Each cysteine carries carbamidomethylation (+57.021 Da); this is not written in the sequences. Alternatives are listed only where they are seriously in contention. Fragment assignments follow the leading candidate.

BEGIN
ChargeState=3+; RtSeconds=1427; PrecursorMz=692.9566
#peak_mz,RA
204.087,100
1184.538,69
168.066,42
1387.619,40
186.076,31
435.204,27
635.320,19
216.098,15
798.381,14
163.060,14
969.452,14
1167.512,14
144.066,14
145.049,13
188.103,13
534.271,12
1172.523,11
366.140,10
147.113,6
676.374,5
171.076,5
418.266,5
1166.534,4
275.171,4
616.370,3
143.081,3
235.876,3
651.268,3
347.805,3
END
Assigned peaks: 144.066 is oxonium HexNAc fragment, 147.113 is y1, 168.066 is oxonium HexNAc-2H2O, 186.076 is oxonium HexNAc-H2O, 188.103 is a2, 204.087 is oxonium HexNAc, 216.098 is b2, 275.171 is y2, 366.140 is oxonium HexHexNAc, 435.204 is y3, 534.271 is y4, 635.320 is y5, 651.268 is b6, 798.381 is y6, 969.452 is y8, 1184.538 is Y0, 1387.619 is Y1
Suggested sequence: NTGN(HexNAc2Hex3)YTVCQK (confidence 0.90)
PTMs: an N-glycan of composition HexNAc2Hex3 on N4
Chemical formula: C82H133N17O43S
Error: +0.8 ppm
Cleavages seen: 7 of 9
Protein: CN hydrolase domain-containing protein (A0A9L0RVT4)
Position in protein: 355-364
Taxon: Equus caballus

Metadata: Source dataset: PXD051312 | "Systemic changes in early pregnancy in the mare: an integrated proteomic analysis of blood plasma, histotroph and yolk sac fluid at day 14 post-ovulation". The analysed material came from Equus caballus. Proteolytic enzyme: trypsin. The spectra were recorded with HCD fragmentation.